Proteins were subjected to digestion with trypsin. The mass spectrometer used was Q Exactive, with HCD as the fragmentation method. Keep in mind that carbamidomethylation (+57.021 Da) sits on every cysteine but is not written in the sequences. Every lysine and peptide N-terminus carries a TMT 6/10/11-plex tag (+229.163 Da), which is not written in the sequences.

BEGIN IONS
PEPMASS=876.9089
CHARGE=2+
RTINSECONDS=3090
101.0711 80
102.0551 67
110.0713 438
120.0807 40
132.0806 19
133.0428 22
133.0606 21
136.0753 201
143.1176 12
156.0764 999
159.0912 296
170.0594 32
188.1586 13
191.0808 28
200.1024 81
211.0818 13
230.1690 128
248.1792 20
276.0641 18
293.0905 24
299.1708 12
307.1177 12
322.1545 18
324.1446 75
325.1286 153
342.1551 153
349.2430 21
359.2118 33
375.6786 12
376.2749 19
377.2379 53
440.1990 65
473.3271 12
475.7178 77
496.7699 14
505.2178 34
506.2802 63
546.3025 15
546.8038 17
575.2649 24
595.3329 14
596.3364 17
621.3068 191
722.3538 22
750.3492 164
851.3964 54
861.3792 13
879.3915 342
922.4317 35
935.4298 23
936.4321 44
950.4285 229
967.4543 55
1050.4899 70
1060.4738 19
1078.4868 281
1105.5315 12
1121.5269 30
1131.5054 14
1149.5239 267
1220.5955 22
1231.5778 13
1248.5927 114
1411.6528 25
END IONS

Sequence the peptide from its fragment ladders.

Precursor record: m/z 876.9089 | charge 2+ | neutral mass 1751.803 Da.

From a start of water plus a proton (19.018), the y ions read from the C-terminal end:
y1 156.0764: +137.0586 = H
y2 342.1551: +186.0787 = W
y3 505.2178: +163.0627 = Y
Spacing between the final y ion and MH+: 1247.59 = an open gap

b ions, from the N-terminus, starting at a proton (1.007):
b1 377.2379: +376.2306 = F with the terminal +229.16
b2 506.2802: +129.0423 = E
b3 621.3068: +115.0266 = D
b4 750.3492: +129.0424 = E
b5 879.3915: +129.0423 = E
b6 950.4285: +71.0370 = A
b7 1078.4868: +128.0583 = Q
b8 1149.5239: +71.0371 = A
b9 1248.5927: +99.0688 = V
b10 1411.6528: +163.0601 = Y
From the end of the b ladder to the whole peptide (MH+, less water): 323.15 = a gap that may be H + W (this step gives no order)

The matched peptide reads FEDEEAQAVYWH and has a calculated mass of 1751.799 Da.

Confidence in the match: 99%
Identified fragments: Q immonium 101.0711, E immonium 102.0551, H immonium 110.0713, F immonium 120.0807, Y immonium 136.0753, y1 156.0764, W immonium 159.0912, int(AQ) 200.1024, intact tag 230.1690, int(QAV) 299.1708, y2-H2O 324.1446, y2 342.1551, a1 349.2430, b1 377.2379, y3 505.2178, b2 506.2802, b3 621.3068, a4 722.3538, b4 750.3492, a5 851.3964, b5-H2O 861.3792, b5 879.3915, a6 922.4317, b6 950.4285, a7 1050.4899, b7-H2O 1060.4738, b7 1078.4868, a8 1121.5269, b8-H2O 1131.5054, b8 1149.5239, a9 1220.5955, b9 1248.5927, b10 1411.6528